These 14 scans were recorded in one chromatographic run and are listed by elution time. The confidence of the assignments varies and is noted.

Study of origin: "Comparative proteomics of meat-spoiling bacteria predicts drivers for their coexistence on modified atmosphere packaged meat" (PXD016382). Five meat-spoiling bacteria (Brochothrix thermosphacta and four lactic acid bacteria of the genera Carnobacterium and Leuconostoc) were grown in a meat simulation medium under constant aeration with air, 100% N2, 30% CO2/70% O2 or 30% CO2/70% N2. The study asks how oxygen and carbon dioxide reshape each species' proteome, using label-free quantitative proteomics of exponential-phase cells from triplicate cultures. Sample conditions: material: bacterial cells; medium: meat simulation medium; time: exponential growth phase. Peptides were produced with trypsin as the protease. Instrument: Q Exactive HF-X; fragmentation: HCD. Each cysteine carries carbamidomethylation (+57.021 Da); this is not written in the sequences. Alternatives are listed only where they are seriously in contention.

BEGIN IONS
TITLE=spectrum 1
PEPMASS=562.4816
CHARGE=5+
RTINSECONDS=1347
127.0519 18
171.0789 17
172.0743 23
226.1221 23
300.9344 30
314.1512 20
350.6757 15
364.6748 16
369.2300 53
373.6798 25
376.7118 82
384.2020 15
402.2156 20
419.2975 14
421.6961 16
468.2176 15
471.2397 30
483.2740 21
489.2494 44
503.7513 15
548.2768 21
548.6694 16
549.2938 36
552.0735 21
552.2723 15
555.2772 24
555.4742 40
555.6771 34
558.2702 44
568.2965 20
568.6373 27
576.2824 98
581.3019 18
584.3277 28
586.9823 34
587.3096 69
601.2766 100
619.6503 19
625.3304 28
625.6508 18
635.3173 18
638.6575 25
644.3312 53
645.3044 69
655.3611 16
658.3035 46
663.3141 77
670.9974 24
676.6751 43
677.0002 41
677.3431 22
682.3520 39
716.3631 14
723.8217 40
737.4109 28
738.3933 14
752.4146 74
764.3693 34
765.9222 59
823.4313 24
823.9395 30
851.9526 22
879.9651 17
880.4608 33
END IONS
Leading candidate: RASSSSSTNGNGGN[Deamidated]GGGRPPKEPATNPPR (85%) / RASSSSSTNGN[Deamidated]GGNGGGRPPKEPATNPPR (10%)
The doubt is over which residue is modified.
Residues whose order the peaks leave open: R1-S4, G16-E22, P27-R29
Ion assignments (first sequence):
- 576.2824: b6
- 376.7118: y7++
- 663.3141: b7
- 752.4146: y7
- 645.3044: b7-H2O
- 587.3096: y18+++
- 765.9222: y15++
- 369.2300: y3
- 644.3312: y20+++
- 489.2494: b5
- 558.2702: b6-H2O
- 682.3520: y21+++
- 549.2938: y16+++
- 764.3693: b8
- 880.4608: y18++
- 823.9395: y16++ iso1
- 471.2397: b5-H2O
- 584.3277: y5
- 737.4109: y14++
- 373.6798: b8-H2O++
- 823.4313: y16++
- 172.0743: internal NG
- 851.9526: y17++
- 483.2740: y4
- 402.2156: b4
- 568.2965: y17+++
- 635.3173: a7
- 655.3611: y6
- 468.2176: b10++
- 384.2020: b4-H2O

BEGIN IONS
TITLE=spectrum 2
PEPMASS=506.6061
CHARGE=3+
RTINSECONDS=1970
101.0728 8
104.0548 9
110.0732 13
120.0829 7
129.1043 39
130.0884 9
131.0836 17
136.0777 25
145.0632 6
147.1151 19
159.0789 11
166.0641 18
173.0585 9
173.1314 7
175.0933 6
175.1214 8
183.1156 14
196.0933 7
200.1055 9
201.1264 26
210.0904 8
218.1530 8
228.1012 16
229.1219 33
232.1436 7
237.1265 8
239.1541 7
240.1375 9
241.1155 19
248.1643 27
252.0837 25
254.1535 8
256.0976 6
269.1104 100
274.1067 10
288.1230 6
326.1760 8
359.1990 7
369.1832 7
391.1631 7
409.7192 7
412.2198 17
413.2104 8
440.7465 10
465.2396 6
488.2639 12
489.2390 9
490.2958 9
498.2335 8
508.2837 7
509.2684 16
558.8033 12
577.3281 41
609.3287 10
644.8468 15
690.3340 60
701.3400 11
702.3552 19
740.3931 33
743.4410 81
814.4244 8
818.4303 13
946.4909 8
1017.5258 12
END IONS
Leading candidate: LDATVAQKPTEMGR as its M+1 isotope (99%)
Residues whose order the peaks leave open: P9-M12
Ion assignments:
- 690.3340: y6
- 229.1219: b2
- 201.1264: a2
- 702.3552: y13++
- 509.2684: y9++
- 644.8468: y12++
- 818.4303: y7
- 558.8033: y10++
- 1017.5258: y9
- 609.3287: y11++
- 104.0548: immonium M
- 175.1214: y1
- 946.4909: y8
- 101.0728: immonium Q
- 409.7192: y7++
- 232.1436: y2
- 288.1230: internal DAT
- 465.2396: y8-NH3++

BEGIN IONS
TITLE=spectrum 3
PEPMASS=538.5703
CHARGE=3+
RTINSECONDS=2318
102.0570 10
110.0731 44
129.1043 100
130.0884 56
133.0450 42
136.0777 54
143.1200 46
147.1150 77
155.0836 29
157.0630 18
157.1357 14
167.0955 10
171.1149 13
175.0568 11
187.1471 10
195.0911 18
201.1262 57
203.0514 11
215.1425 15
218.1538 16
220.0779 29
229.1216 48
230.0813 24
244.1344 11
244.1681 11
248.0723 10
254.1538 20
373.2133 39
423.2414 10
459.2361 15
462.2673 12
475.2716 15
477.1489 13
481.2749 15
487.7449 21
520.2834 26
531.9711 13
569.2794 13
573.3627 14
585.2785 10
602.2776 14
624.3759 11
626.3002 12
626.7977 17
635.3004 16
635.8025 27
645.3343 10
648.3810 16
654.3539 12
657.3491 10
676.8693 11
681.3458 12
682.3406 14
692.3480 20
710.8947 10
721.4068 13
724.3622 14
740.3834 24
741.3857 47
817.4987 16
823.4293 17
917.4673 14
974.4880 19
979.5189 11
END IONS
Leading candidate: CSNN[Deamidated]YGPYHFPEK (55%) / CSN[Deamidated]NYGPYHFPEK (40%)
The doubt is over which residue is modified.
Ion assignments (first sequence):
- 129.1043: y1-H2O
- 147.1150: y1
- 130.0884: y1-NH3
- 136.0777: immonium Y
- 110.0731: immonium H
- 133.0450: a1
- 373.2133: y3
- 220.0779: a2
- 520.2834: y4
- 487.7449: y8++
- 974.4880: y8
- 626.7977: y10++
- 459.2361: y7++
- 917.4673: y7
- 569.2794: y9++
- 477.1489: b4
- 657.3491: y5
- 102.0570: immonium E
- 248.0723: b2

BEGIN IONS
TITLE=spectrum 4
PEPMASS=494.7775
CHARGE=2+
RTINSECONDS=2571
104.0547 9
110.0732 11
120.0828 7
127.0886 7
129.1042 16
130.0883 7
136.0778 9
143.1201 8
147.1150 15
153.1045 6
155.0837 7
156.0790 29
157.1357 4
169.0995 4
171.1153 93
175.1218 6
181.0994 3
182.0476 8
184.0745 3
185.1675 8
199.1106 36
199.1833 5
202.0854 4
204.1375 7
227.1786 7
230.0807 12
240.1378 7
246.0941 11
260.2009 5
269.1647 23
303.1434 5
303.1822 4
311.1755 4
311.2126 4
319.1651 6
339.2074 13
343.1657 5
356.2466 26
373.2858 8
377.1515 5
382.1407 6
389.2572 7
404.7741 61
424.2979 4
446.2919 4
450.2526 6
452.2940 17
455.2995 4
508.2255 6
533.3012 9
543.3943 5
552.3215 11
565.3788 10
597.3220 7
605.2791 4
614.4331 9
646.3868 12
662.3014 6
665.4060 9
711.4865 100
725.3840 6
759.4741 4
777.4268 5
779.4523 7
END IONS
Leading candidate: NDILTIN[Deamidated]GK (85%)
Residues whose order the peaks leave open: N1-D2, T5-I6
Ion assignments:
- 129.1042: y1-H2O
- 147.1150: y1
- 230.0807: b2
- 646.3868: y6
- 533.3012: y5
- 130.0883: y1-NH3
- 204.1375: y2
- 319.1651: y3
- 343.1657: b3
- 759.4741: y7
- 202.0854: a2

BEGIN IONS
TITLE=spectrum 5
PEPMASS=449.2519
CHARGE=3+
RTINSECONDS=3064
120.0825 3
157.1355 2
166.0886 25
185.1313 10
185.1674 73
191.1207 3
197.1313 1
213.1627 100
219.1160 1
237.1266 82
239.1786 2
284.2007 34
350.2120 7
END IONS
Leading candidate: no reliable match

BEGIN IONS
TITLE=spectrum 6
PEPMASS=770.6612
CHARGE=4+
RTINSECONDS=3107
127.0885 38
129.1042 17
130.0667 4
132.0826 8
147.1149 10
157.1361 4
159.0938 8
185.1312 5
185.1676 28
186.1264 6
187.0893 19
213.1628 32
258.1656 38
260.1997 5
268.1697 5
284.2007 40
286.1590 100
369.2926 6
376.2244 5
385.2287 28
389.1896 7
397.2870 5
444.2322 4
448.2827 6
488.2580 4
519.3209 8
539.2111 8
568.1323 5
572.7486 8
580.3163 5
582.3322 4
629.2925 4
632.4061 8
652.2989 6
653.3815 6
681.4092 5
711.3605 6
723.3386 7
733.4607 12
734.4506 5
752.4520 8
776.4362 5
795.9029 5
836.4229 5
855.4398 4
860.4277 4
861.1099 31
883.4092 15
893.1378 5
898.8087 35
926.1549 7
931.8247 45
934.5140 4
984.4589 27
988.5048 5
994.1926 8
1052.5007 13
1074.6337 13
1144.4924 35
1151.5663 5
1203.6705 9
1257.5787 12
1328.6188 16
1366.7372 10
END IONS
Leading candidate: VWVIGVDRDQTEEGKYEGGNLTLASTLK as its M+1 isotope (90%)
Residues whose order the peaks leave open: V1-W2, G5-E13, G14-K15, G18-L21, S25-T26
Ion assignments:
- 286.1590: b2
- 931.8247: y26+++
- 258.1656: a2
- 898.8087: y25+++
- 861.1099: y24+++
- 385.2287: b3
- 129.1042: y1-H2O
- 1074.6337: y11
- 733.4607: y7
- 147.1149: y1
- 1366.7372: y13
- 1203.6705: y12
- 519.3209: y5
- 632.4061: y6
- 159.0938: immonium W
- 448.2827: y4
- 776.4362: y15++
- 260.1997: y2

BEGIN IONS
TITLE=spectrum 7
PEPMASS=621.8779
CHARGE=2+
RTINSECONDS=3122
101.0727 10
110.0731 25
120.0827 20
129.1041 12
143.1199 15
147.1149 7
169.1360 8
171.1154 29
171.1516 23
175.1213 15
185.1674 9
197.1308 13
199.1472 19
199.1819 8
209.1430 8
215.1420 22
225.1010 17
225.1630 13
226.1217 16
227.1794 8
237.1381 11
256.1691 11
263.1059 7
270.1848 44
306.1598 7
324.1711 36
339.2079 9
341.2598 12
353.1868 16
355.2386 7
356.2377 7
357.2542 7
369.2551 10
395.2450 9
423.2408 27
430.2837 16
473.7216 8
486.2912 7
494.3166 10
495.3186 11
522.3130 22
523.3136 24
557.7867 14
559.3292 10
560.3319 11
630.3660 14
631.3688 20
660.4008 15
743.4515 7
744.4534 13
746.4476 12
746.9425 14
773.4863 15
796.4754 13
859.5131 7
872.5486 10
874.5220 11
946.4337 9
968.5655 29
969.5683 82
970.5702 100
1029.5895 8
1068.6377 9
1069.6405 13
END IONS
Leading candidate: EIQVLN[Deamidated]TLLAK (55%)
Ion assignments:
- 215.1420: a2
- 353.1868: b3-H2O
- 660.4008: y6
- 773.4863: y7
- 872.5486: y8
- 147.1149: y1

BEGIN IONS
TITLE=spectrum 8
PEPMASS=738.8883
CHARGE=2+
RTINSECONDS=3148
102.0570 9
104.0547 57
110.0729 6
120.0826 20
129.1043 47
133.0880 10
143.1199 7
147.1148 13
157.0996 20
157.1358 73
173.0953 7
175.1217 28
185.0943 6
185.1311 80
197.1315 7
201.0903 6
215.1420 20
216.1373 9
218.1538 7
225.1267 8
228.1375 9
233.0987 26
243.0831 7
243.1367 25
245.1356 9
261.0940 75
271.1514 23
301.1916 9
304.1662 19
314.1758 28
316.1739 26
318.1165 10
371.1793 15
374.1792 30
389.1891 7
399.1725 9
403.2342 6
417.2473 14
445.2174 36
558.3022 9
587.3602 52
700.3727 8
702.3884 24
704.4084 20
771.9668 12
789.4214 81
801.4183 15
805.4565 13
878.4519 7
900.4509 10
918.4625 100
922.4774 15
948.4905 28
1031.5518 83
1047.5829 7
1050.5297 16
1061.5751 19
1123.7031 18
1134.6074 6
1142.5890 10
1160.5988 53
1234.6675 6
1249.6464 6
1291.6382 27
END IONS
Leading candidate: ALMELESDGLIER as its M+1 isotope (99%)
Residues whose order the peaks leave open: A1-L2, G9-L10
Ion assignments:
- 918.4625: y8
- 1031.5518: y9
- 789.4214: y7
- 185.1311: b2
- 261.0940: internal ME
- 157.1358: a2
- 104.0547: immonium M
- 1160.5988: y10
- 587.3602: y5
- 445.2174: b4
- 374.1792: internal LME
- 175.1217: y1
- 1291.6382: y11
- 316.1739: b3
- 233.0987: internal ME-CO
- 243.1367: internal EL
- 702.3884: y6
- 215.1420: internal EL-CO
- 304.1662: y2
- 417.2473: y3
- 1142.5890: y10-H2O
- 900.4509: y8-H2O
- 102.0570: immonium E
- 245.1356: internal LM
- 558.3022: b5
- 225.1267: internal EL-H2O
- 243.0831: internal ME-H2O

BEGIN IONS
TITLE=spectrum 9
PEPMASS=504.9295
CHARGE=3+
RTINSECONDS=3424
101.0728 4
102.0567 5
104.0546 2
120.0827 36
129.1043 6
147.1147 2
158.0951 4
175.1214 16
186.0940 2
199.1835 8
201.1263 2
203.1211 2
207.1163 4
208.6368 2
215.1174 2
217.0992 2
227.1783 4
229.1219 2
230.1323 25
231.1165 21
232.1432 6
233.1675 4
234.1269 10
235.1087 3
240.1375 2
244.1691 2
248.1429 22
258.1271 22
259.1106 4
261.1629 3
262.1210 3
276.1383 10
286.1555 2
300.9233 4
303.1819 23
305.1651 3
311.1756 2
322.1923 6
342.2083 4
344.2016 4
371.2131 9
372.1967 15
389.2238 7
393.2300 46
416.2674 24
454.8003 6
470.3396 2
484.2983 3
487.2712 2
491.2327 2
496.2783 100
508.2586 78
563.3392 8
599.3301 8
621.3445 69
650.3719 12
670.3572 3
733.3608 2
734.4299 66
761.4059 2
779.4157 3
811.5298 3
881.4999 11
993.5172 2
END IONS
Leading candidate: NFEKDVESFLAGR as its M+1 isotope (99%)
Residues whose order the peaks leave open: N1-F2, E3-K4, D5-V6
Ion assignments:
- 120.0827: immonium F
- 416.2674: y4
- 303.1819: y3
- 175.1214: y1
- 650.3719: y6
- 234.1269: a2
- 563.3392: y5
- 389.2238: internal FLAG
- 232.1432: y2
- 102.0567: immonium E
- 158.0951: y1-NH3
- 262.1210: b2
- 779.4157: y7
- 733.3608: b6
- 215.1174: y2-NH3
- 761.4059: y7-H2O
- 993.5172: y9
- 286.1555: y3-NH3
- 208.6368: y4++

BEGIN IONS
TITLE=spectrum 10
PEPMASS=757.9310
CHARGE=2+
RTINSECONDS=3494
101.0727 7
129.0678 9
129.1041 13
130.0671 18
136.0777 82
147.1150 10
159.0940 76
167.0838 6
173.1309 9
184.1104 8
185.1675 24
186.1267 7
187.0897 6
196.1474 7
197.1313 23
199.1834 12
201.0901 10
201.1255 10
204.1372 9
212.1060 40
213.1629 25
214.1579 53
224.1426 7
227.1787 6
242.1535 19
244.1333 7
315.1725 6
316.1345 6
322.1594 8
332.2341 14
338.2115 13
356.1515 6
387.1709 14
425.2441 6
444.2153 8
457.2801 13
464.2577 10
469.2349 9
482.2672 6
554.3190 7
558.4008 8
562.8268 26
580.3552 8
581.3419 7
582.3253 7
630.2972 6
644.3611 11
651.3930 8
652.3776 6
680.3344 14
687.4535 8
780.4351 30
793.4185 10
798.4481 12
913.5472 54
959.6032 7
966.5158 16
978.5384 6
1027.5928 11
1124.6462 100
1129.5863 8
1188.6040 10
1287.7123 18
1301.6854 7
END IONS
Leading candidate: VLIDEAEWLQIGK as its M+1 isotope (50%)
Ion assignments:
- 159.0940: immonium W
- 213.1629: b2
- 185.1675: a2
- 129.1041: y1-H2O
- 147.1150: y1
- 464.2577: y8-NH3++
- 1188.6040: y10
- 204.1372: y2
- 186.1267: y2-H2O
- 101.0727: immonium Q
- 1301.6854: y11

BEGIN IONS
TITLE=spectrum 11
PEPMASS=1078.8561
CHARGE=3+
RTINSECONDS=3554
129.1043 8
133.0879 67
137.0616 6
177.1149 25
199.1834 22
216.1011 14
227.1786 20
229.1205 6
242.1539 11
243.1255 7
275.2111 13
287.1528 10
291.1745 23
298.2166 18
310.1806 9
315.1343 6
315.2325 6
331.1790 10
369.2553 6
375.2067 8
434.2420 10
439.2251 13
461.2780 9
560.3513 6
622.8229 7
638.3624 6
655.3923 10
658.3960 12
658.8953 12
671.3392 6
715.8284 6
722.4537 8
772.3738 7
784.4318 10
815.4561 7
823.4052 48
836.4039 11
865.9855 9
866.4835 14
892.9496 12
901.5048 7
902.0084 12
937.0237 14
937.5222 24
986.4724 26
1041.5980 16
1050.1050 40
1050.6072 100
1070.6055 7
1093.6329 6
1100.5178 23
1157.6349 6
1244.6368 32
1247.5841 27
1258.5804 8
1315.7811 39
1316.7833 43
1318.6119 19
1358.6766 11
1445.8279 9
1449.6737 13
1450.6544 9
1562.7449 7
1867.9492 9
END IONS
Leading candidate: SQEGDEDQKLQTAIQLMAFNYPYESATR as its M+1 isotope (90%)
Residues whose order the peaks leave open: S1-Q2, E3-Q11, T12-A13, P22-E24, S25-R28
Ion assignments:
- 823.4052: y7
- 1247.5841: y10
- 986.4724: y8
- 1100.5178: y9
- 1318.6119: y11
- 216.1011: b2
- 1449.6737: y12
- 892.9496: b16++
- 836.4039: b15++
- 434.2420: y4
- 1258.5804: b11
- 772.3738: b14++
- 1562.7449: y13
- 315.1343: internal QEG
- 715.8284: b13++

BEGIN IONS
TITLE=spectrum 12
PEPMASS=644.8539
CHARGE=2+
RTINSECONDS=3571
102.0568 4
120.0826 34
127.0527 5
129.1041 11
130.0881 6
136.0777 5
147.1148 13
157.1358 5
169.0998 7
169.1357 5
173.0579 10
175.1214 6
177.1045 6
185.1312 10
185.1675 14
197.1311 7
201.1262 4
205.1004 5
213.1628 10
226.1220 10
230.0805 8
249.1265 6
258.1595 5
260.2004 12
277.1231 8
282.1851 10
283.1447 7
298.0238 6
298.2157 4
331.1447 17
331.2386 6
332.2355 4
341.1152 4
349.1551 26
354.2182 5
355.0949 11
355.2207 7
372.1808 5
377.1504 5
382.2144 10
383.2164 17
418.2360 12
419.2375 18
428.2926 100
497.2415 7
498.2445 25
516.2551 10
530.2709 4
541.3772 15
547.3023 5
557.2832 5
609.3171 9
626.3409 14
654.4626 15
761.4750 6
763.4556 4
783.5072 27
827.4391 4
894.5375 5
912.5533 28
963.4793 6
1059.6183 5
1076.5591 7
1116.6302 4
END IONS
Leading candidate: GN[Deamidated]GFEELIPALK (95%)
Residues whose order the peaks leave open: G1-N2
Ion assignments:
- 428.2926: y4
- 120.0826: immonium F
- 912.5533: y8
- 783.5072: y7
- 349.1551: a4
- 541.3772: y5
- 654.4626: y6
- 147.1148: y1
- 260.2004: y2
- 129.1041: y1-H2O
- 185.1312: internal AL
- 282.1851: internal IPA
- 173.0579: b2
- 230.0805: b3
- 277.1231: internal FE
- 169.0998: internal PA
- 130.0881: y1-NH3
- 249.1265: internal FE-CO
- 177.1045: internal GF-CO
- 331.2386: y3
- 157.1358: internal AL-CO
- 1059.6183: y9
- 894.5375: y8-H2O
- 372.1808: internal EEL
- 205.1004: internal GF
- 377.1504: b4
- 102.0568: immonium E

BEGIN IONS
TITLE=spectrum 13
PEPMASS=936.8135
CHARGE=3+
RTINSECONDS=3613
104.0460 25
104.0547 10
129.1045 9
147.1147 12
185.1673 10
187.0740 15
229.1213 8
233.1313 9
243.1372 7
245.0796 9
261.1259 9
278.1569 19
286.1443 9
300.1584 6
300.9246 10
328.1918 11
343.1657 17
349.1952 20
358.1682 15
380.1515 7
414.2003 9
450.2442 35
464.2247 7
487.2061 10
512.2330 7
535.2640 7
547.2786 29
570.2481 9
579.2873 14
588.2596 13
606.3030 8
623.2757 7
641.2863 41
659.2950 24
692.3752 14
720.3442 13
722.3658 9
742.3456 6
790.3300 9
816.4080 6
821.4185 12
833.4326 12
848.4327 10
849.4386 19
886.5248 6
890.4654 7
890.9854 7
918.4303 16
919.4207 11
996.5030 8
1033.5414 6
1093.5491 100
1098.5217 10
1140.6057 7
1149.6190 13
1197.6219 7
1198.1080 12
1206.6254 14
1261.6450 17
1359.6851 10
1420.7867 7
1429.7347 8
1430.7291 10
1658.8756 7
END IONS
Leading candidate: ADVGADNVMYIHTTLIPYLNAAGEMK as its M+1 isotope (99%)
Residues whose order the peaks leave open: A1-D2, D6-V8, M9-I11, H12-T13, T14-L15, G23-E24
Ion assignments:
- 1093.5491: y10
- 547.2786: y10++
- 278.1569: y2
- 343.1657: b4
- 1261.6450: y23++
- 187.0740: b2
- 1206.6254: y11
- 720.3442: y7
- 833.4326: y8
- 147.1147: y1
- 104.0547: immonium M
- 1359.6851: y25-H2O++
- 414.2003: b5
- 261.1259: y2-NH3
- 286.1443: b3
- 129.1045: y1-H2O
- 996.5030: y9
- 606.3030: y6
- 1420.7867: y13
- 464.2247: y4
- 535.2640: y5
- 1197.6219: y21++
- 1658.8756: y15
- 1033.5414: y18++
- 742.3456: b8
- 816.4080: y8-NH3

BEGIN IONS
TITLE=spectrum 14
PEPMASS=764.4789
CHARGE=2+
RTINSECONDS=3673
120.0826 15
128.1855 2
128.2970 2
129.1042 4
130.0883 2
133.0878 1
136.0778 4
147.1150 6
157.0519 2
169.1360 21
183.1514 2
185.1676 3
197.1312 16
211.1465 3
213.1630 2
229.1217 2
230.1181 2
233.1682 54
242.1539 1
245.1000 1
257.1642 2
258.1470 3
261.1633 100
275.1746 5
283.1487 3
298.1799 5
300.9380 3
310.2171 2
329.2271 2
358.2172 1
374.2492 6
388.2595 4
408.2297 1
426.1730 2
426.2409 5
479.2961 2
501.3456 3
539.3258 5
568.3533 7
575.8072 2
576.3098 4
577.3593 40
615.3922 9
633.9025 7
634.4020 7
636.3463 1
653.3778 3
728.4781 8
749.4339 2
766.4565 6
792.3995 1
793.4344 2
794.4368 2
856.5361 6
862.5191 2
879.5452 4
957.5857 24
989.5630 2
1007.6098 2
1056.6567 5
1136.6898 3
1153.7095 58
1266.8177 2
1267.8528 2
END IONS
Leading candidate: LFIPVTQINLLQK as its M+1 isotope (98%)
Residues whose order the peaks leave open: L1-F2
Ion assignments:
- 261.1633: b2
- 1153.7095: y10
- 233.1682: a2
- 577.3593: y10++
- 957.5857: y8
- 169.1360: internal PV-CO
- 197.1312: internal PV
- 120.0826: immonium F
- 615.3922: y5
- 728.4781: y6
- 634.4020: y11++ iso1
- 633.9025: y11++
- 568.3533: y10-H2O++
- 147.1150: y1
- 374.2492: b3
- 856.5361: y7
- 1056.6567: y9
- 426.2409: internal PVTQ
- 275.1746: y2
- 298.1799: internal PVT
- 539.3258: internal PVTQI
- 129.1042: y1-H2O
- 388.2595: y3
- 258.1470: y2-NH3
- 501.3456: y4
- 1136.6898: y10-NH3
- 211.1465: internal IP
- 130.0883: y1-NH3
- 257.1642: y2-H2O
- 230.1181: internal TQ
- 310.2171: internal IPV
- 479.2961: y8++
- 183.1514: internal IP-CO
- 358.2172: internal FIP
- 242.1539: internal QI